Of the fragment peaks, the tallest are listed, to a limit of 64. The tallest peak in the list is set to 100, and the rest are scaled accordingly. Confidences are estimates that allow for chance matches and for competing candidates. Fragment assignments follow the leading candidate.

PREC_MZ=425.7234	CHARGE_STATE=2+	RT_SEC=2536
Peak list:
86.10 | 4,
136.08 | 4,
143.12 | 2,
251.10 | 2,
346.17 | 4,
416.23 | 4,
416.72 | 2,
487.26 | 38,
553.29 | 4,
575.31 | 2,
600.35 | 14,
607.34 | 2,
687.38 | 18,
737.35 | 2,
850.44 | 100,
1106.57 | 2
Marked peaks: {"y4": 487.26, "y5 +L": 600.35, "y6 +S": 687.38, "b2 +YS": 251.10, "b3-H2O": 346.17, "parent-H2O 2+": 416.72, "parent": 850.44, "imm(L/I)": 86.10, "imm(Y)": 136.08}
Candidates, best first:
  YSLPNTR, probability 98%
Modifications: none | Theoretical neutral mass: 849.4345 Da | Mass error: -2.6 ppm | Intensity explained: 91% | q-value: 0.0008 | Order taken from the database: P4-R7

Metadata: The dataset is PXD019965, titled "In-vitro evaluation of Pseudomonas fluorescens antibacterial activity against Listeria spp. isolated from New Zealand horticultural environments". The sample is from Pseudomonas fluorescens. Conditions of this sample: material: cells; medium: BHI broth; time: 24 h growth; extract: whole-cell lysate, tryptic digest. The peptides come from proteins digested with trypsin. The data come from TripleTOF 6600.